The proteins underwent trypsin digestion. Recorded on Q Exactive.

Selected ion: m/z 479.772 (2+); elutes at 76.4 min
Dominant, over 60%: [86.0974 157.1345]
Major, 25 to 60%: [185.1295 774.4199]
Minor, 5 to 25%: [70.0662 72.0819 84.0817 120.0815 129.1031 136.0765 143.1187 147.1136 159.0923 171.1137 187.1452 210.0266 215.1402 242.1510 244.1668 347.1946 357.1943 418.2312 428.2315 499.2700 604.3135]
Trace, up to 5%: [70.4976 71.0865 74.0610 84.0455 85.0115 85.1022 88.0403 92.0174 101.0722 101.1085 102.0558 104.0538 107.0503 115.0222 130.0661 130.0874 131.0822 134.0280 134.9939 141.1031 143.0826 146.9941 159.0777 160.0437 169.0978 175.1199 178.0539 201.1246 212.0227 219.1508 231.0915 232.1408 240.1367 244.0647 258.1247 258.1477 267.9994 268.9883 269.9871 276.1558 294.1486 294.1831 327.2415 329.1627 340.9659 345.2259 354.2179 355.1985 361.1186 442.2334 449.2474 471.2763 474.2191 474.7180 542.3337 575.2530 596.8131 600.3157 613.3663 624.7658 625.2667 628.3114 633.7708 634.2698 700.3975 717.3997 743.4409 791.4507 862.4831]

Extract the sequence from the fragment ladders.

The precursor m/z of 479.772 at charge 2+ translates to a neutral mass of 957.529 Da.

Start at 19.018 (water plus a proton) and follow the y series from the C-terminus:
y1 147.1136: +128.0958 = K
y2 276.1558: +129.0422 = E
y3 347.1946: +71.0388 = A
y4 418.2312: +71.0366 = A
y5 604.3135: +186.0823 = W
y6 717.3997: +113.0862 = L/I
y7 774.4199: +57.0202 = G
End of the y ladder to MH+: 184.12 = tentatively A + L/I, order unknown

b ions read from the N-terminal end; the starting point is a proton (1.007):
b2 185.1295: +184.1222 = tentatively A + L/I, order unknown
b3 242.1510: +57.0215 = G

From these steps alone: [184.1222]GLWAAEK. Each L may be isoleucine.

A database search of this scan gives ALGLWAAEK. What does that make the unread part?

- AL: calculated 184.121, observed 184.1222
The peptide's calculated mass is 957.528 Da.

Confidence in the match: almost certain, 99%
Ions assigned: 147.1136 [y(1)]; 276.1558 [y(2)]; 347.1946 [y(3)]; 418.2312 [y(4)]; 604.3135 [y(5)]; 717.3997 [y(6)]; 774.4199 [y(7)]; 185.1295 [b(2)]; 242.1510 [b(3)]; 129.1031 [y(1)-H2O]; 130.0874 [y(1)-NH3]; 258.1477 [y(2)-H2O]; 294.1486 [y(5)-NH3 2+]; 157.1345 [a(2)]; 143.0826 [int(AA)]; 143.1187 [int(LG-CO)]; 171.1137 [int(LG)]; 258.1247 [int(WA)]; 329.1627 [int(WAA)]; 357.1943 [int(GLW)]; 428.2315 [int(GLWA)]; 84.0455 [imm(E-H2O)]; 84.0817 [imm(K-NH3)]; 86.0974 [imm(L/I)]; 101.1085 [imm(K)]; 102.0558 [imm(E)]; 159.0923 [imm(W)]